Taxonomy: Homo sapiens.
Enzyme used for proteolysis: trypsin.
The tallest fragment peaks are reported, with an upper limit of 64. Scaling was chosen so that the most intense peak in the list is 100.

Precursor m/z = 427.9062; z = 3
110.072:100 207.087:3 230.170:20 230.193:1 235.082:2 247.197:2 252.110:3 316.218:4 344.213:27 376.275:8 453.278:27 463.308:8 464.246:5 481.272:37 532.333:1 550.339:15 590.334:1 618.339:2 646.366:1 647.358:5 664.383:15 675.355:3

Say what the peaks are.
ion	m/z
imm. H	110.07
tag ion	230.17
int HN	252.11
a1	316.22
b1	344.21
y1	376.28
a2	453.28
y2	463.31
b2-17	464.25
b2	481.27
y3-18	532.33
y3	550.34
a3	590.33
y4-18	646.37
y4-17	647.36
y4	664.38

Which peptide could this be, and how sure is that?
[TMT6plex]-NHHNSSK[TMT6plex] (confidence 0.99)